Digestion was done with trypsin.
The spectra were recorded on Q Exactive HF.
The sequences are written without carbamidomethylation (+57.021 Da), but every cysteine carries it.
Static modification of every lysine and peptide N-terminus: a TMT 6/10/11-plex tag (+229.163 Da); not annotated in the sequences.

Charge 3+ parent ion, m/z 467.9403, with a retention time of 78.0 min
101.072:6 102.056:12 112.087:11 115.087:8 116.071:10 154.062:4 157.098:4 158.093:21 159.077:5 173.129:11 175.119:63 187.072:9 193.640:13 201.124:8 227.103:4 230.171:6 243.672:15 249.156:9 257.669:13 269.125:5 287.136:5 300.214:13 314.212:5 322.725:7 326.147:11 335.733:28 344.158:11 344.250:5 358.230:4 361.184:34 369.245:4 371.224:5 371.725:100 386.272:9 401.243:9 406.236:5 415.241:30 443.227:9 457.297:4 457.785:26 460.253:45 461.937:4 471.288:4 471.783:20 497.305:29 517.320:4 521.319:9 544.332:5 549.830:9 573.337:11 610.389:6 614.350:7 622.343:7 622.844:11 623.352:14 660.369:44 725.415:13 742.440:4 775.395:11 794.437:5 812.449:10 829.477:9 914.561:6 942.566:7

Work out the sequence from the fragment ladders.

For precursor m/z 467.9403 and charge 3+: neutral mass 1400.799 Da.

The y ions, taken from the C-terminus, build up from water plus a proton (19.018):
y1 175.119: +156.101 = R
y? 361.184: +186.065 = a gap that could be W, or A + D, or E + G
y? 460.253: +99.069 = V
y? 573.337: +113.084 = L/I
y? 660.369: +87.032 = S
y? 775.395: +115.026 = D
Delta mass, final y ion to intact peptide (MH+): 626.41 = an unread stretch

With a proton (1.007) as the starting point, the b ladder from the N-terminus reads:
b1 386.272: +385.265 = R with the terminal +229.16
b? 742.440: +356.168 = an unread stretch
b? 829.477: +87.037 = S
b? 942.566: +113.089 = L/I

Between the cleavages of b 386.272 and y 775.395, by the precursor mass: 241.15 = a gap that could be L/I + Q

Together the steps give R(241.15 Da)DSLV(186.065 Da)R, with each open stretch written as its mass. Read L as L or I.

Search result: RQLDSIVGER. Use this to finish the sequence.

Gap 241.15 -> QL (241.143)
Gap 186.065 -> GE (186.064)
The peptide's calculated mass is 1400.794 Da.

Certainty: 99%
Peak assignments: 371.725 b4++; 175.119 y1; 460.253 y4; 660.369 y6; 361.184 y3; 415.241 b5++; 497.305 b2-NH3; 158.093 y1-NH3; 471.783 b6++; 725.415 b4-NH3; 193.640 b1++; 257.669 b2++; 102.056 E immonium; 173.129 internal SI-CO; 573.337 y5; 775.395 y7; 112.087 R-NH3 immonium; 344.158 y3-NH3; 812.449 b5-NH3; 187.072 internal GE; 443.227 y4-NH3; 549.830 b8++; 249.156 b2-NH3++; 386.272 b1; 521.319 b7++; 829.477 b5; 201.124 internal SI; 614.350 b9++; 942.566 b6; 610.389 b3-NH3; 101.072 Q immonium; 914.561 a6; 230.171 tag ion; 406.236 b5-H2O++; 287.136 y2-NH3; 314.212 b3++; 159.077 internal GE-CO; 742.440 b4; 461.937 precursor-H2O+++; 157.098 internal VG